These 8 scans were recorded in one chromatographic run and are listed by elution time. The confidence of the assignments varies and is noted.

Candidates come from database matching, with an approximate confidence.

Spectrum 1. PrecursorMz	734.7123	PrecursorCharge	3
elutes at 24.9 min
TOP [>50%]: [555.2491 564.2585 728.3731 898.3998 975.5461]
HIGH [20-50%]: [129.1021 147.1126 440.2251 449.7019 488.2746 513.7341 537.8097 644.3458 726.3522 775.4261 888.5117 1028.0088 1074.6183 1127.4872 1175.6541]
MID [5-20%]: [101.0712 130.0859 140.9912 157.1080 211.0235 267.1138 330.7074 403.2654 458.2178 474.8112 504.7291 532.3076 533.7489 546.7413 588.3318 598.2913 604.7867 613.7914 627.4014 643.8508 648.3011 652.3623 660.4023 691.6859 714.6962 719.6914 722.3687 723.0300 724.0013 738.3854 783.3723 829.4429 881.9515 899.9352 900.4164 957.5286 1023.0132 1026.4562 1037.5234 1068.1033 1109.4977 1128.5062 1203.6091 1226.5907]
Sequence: RPADGTQGDQTVSIDKEAGKK isolated at M+1 (99%)
Formula: C90H153N29O35
Labelled peaks: 975.5461 (y9) | 728.3731 (parent-18^3+) | 555.2491 (b11-18^2+) | 898.3998 (b9) | 564.2585 (b11^2+) | 147.1126 (y1) | 1074.6183 (y10) | 775.4261 (y7) | 1028.0088 (b20^2+) | 513.7341 (b10^2+) | 726.3522 (b7) | 129.1021 (y1-18) | 488.2746 (y9^2+) | 449.7019 (b9^2+) | 440.2251 (b4) | 888.5117 (y8) | 537.8097 (y10^2+) | 1175.6541 (y11) | 643.8508 (y12-17^2+) | 1026.4562 (b10) | 660.4023 (y6) | 1109.4977 (b11-18) | 403.2654 (y4) | 604.7867 (b12-18^2+) | 101.0712 (immonium Q) | 648.3011 (b13-18^2+) | 598.2913 (b6) | 613.7914 (b12^2+) | 899.9352 (b17^2+) | 588.3318 (y11^2+) | 532.3076 (y5) | 738.3854 (y14^2+) | 130.0859 (y1-17) | 652.3623 (y12^2+) | 330.7074 (y6^2+) | 783.3723 (b8) | 1226.5907 (b12) | 957.5286 (y9-18) | 1023.0132 (y20^2+) | 504.7291 (b10-18^2+)

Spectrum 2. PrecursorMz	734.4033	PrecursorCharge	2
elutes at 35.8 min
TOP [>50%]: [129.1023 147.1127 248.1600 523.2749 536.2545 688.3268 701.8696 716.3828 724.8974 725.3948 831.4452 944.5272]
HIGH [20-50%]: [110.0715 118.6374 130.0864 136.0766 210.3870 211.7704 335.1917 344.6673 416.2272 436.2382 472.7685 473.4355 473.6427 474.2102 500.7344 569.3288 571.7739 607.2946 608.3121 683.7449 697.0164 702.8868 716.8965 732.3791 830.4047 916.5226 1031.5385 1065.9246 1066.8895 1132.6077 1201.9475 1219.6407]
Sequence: RVNQAYVISTSTK isolated at M+1 (99%)
Formula: C63H107N19O21
Protein: Large ribosomal subunit protein uL6 N-terminal domain-containing protein (AXG93_4421s1160, A0A176WI35)
Residues: 133-145
Labelled peaks: 725.3948 (parent-18^2+ M+1) | 129.1023 (y1-18) | 523.2749 (y5) | 147.1127 (y1) | 831.4452 (b7) | 724.8974 (parent-18^2+) | 248.1600 (y2) | 944.5272 (b8) | 335.1917 (y3) | 130.0864 (y1-17) | 732.3791 (b6) | 1132.6077 (b10) | 436.2382 (y4) | 1219.6407 (b11) | 416.2272 (b7^2+) | 136.0766 (immonium Y) | 472.7685 (b8^2+)

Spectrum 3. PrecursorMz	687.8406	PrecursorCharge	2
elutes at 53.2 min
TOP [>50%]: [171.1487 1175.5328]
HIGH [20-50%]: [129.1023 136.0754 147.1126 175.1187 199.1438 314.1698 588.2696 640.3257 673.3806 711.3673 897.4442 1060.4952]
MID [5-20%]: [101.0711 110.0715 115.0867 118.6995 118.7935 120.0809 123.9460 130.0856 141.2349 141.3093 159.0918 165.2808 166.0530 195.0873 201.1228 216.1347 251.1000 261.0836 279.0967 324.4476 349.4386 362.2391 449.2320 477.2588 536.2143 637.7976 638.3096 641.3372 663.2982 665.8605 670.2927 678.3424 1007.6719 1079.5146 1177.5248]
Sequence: VVDYWAYDSKK isolated at M+1 (99%)
Formula: C65H92N14O19
Labelled peaks: 171.1487 (a2) | 1175.5328 (y9) | 314.1698 (b3) | 199.1438 (b2) | 129.1023 (y1-18) | 711.3673 (y6) | 897.4442 (y7) | 1060.4952 (y8) | 588.2696 (y9^2+) | 136.0754 (immonium Y) | 640.3257 (y5) | 147.1126 (y1) | 159.0918 (immonium W) | 678.3424 (parent-18^2+) | 251.1000 (int(DY-28)) | 449.2320 (y7^2+) | 536.2143 (int(DYWA)) | 130.0856 (y1-17) | 216.1347 (int(SK)) | 279.0967 (int(DY)) | 362.2391 (y3) | 477.2588 (y4) | 637.7976 (y10^2+)

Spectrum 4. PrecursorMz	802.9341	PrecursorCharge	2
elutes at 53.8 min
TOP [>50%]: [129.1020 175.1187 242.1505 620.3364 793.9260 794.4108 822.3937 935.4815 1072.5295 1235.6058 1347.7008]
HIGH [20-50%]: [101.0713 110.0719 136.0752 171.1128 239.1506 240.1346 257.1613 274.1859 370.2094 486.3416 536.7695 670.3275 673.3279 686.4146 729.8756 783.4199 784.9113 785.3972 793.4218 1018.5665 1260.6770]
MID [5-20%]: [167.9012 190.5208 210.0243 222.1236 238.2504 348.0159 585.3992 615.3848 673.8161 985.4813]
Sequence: KQSGGQGQFAEIVVR isolated at M+1 (99%)
Formula: C69H114N22O22
Protein: Elongation factor G, chloroplastic (AXG93_4577s1040, A0A176W5Y1)
Residues: 591-605
Labelled peaks: 1347.7008 (y13) | 175.1187 (y1) | 793.9260 (parent-17^2+) | 240.1346 (b2-17) | 1018.5665 (y9) | 239.1506 (b2-18) | 729.8756 (y14-17^2+) | 1260.6770 (y12) | 101.0713 (immonium Q) | 257.1613 (b2) | 793.4218 (parent-18^2+) | 486.3416 (y4) | 274.1859 (y2) | 686.4146 (y6) | 615.3848 (y5)

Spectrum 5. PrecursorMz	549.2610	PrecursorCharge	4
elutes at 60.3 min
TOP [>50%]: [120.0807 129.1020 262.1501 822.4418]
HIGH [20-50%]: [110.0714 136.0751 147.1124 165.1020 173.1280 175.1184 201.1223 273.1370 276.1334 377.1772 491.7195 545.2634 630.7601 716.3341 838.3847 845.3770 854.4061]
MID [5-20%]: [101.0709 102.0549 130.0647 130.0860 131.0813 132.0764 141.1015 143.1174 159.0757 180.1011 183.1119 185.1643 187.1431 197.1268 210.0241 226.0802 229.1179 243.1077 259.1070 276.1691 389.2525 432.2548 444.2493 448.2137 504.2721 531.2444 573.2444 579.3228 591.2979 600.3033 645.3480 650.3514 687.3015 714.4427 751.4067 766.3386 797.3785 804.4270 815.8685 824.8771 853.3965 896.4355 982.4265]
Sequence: FKIDSAGTIDYHEGNPADSR isolated at M+1 (99%)
Formula: C94H141N27O34
Labelled peaks: 120.0807 (immonium F) | 262.1501 (y2) | 273.1370 (y5^2+) | 136.0751 (immonium Y) | 377.1772 (y3) | 110.0714 (immonium H) | 175.1184 (y1) | 545.2634 (y5) | 630.7601 (y11^2+) | 491.7195 (y9^2+) | 201.1223 (int(ID-28)) | 716.3341 (y7) | 845.3770 (y8) | 276.1691 (b2) | 102.0549 (immonium E) | 448.2137 (y4) | 815.8685 (b15-18^2+) | 824.8771 (b15^2+) | 229.1179 (int(ID)) | 687.3015 (y12^2+) | 573.2444 (y10^2+) | 159.0757 (int(SA)) | 389.2525 (b3) | 766.3386 (y14^2+) | 982.4265 (y9) | 131.0813 (int(SA-28)) | 504.2721 (b4)

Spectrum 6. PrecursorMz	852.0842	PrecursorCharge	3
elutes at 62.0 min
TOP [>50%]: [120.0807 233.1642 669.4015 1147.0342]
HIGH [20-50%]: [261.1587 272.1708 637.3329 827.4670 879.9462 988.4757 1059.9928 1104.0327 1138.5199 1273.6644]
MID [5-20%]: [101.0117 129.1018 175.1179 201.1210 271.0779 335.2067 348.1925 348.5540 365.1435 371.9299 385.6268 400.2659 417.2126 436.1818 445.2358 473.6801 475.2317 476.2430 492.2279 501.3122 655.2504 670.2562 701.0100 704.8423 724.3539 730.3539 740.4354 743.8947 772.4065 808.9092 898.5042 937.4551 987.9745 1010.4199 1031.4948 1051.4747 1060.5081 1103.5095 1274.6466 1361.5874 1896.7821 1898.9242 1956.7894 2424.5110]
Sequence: LFSSGSTDGSAGNVGGNFASAPATKPR isolated at M+1 (99%)
Formula: C108H169N33O39
Protein: Nuclear pore complex protein Nup214 phenylalanine-glycine (FG) domain-containing protein (Mp_3g04100, A0AAF6AX97)
Residues: 1240-1266
Labelled peaks: 233.1642 (a2) | 120.0807 (immonium F) | 669.4015 (y6) | 1147.0342 (y25^2+) | 261.1587 (b2) | 1273.6644 (y13) | 827.4670 (y8) | 879.9462 (y19^2+) | 1059.9928 (y23^2+) | 272.1708 (y2) | 637.3329 (y13^2+) | 988.4757 (y21^2+ M+1) | 1138.5199 (y25-17^2+) | 898.5042 (y9) | 1103.5095 (y24^2+) | 937.4551 (y20^2+) | 740.4354 (y7) | 1031.4948 (y22^2+) | 987.9745 (y21^2+) | 175.1179 (y1) | 348.1925 (b3) | 772.4065 (y16^2+) | 335.2067 (y6^2+) | 400.2659 (y3) | 501.3122 (y4) | 743.8947 (y15^2+) | 417.2126 (b4-18)

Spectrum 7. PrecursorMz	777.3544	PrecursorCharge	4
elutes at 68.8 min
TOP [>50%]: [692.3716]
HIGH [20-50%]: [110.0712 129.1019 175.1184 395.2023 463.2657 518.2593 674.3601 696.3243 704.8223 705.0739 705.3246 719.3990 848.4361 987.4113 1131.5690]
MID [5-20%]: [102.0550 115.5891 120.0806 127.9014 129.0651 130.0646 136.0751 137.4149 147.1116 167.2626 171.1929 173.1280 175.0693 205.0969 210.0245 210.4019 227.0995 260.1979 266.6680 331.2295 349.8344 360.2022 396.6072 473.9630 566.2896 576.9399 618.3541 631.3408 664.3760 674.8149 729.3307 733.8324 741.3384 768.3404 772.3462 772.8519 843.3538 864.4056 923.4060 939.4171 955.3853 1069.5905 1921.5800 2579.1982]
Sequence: SSNPENFKDDGSVHC[Carbamidomethyl]GIEPWETSLKDR isolated at M+2 (65%); SSN[Deamidated]PENFKDDGSVHC[Carbamidomethyl]GIEPWETSLKDR isolated at M+1 (15%); SSNPEN[Deamidated]FKDDGSVHC[Carbamidomethyl]GIEPWETSLKDR isolated at M+1 (10%)
Protein: Auxin transport protein BIG (AXG93_4324s1370, A0A176VZX8)
Residues: 5166-5192
Labelled peaks (first sequence): 719.3990 (y6) | 175.1184 (y1) | 110.0712 (immonium H) | 987.4113 (b18^2+) | 848.4361 (y7) | 705.0739 (y24^4+ M+1) | 705.3246 (y24^4+ M+2) | 704.8223 (y24^4+) | 1131.5690 (y9) | 939.4171 (y24^3+) | 566.2896 (y9^2+) | 618.3541 (y5) | 864.4056 (y14^2+) | 360.2022 (y6^2+) | 120.0806 (immonium F) | 772.3462 (parent-18^4+) | 102.0550 (immonium E) | 175.0693 (b2)

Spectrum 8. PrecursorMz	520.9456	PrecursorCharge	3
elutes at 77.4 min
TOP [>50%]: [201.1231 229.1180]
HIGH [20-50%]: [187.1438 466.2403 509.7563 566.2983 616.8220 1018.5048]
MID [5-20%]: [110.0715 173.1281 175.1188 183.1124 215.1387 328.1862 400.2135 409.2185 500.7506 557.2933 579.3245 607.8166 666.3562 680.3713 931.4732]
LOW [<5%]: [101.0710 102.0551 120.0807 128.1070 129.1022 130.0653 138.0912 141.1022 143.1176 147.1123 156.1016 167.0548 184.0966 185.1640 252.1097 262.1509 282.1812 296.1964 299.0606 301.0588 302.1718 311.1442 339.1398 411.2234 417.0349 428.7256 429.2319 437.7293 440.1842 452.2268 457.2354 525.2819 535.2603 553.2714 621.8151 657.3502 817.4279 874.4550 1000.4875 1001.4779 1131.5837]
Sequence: DLVTLSGGHTLGFSR isolated at M+1 (99%)
Formula: C68H110N20O22
Protein: Peroxidase (AXG93_2956s1350, A0A176WD29)
Residues: 193-207
Labelled peaks: 201.1231 (a2) | 229.1180 (b2) | 509.7563 (y10^2+) | 616.8220 (y12^2+) | 187.1438 (int(TL-28)) | 1018.5048 (y10) | 566.2983 (y11^2+) | 466.2403 (y4) | 680.3713 (y6) | 666.3562 (y13^2+) | 500.7506 (y10-18^2+) | 579.3245 (y5) | 931.4732 (y9) | 409.2185 (y3) | 215.1387 (int(TL)) | 607.8166 (y12-18^2+) | 110.0715 (immonium H) | 175.1188 (y1) | 328.1862 (b3) | 400.2135 (y7-18^2+) | 557.2933 (y11-18^2+) | 817.4279 (y7) | 657.3502 (y13-18^2+) | 120.0807 (immonium F) | 411.2234 (b4-18) | 457.2354 (y9-18^2+) | 874.4550 (y8) | 1131.5837 (y11) | 429.2319 (b4) | 262.1509 (y2) | 437.7293 (y8^2+) | 339.1398 (int(SGGH)) | 428.7256 (y8-18^2+) | 1000.4875 (y10-18) | 1001.4779 (y10-17) | 252.1097 (int(GGH)) | 302.1718 (int(TLS))

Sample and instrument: This one is from Marchantia polymorpha. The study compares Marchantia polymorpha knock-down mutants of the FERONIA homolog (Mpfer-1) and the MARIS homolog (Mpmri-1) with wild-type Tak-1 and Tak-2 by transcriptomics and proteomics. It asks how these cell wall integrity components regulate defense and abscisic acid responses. Recorded for this sample: run type: fraction series; material: thallus with rhizoids; pooled conditions: Tak-1, Tak-2, Mpfer-1, Mpmri-1; extract: strong cation exchange fractionation; fraction: SCX fraction 8. The digestion used trypsin. Acquisition: HCD on Q Exactive Plus.